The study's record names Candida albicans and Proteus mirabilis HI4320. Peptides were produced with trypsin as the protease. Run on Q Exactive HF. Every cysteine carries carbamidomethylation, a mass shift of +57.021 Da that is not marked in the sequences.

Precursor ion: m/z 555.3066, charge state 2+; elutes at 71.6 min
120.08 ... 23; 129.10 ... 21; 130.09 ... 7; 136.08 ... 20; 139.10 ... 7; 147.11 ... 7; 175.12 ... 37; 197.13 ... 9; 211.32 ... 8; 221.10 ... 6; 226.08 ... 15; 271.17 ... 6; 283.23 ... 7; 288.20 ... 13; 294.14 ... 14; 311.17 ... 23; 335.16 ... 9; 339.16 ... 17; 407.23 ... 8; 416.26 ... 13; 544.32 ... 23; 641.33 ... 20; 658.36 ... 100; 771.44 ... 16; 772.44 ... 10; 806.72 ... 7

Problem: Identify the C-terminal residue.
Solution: Arginine [R].

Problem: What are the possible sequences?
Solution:
1. [Gln->pyro-Glu]-QNLINQQLR	99%

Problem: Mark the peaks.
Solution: {"175.12": "y(1)", "226.08": "b(2)", "271.17": "y(2)-NH3", "288.20": "y(2)", "311.17": "a(3)", "339.16": "b(3)", "416.26": "y(3)", "544.32": "y(4)", "641.33": "y(5)-NH3", "658.36": "y(5)", "771.44": "y(6)"}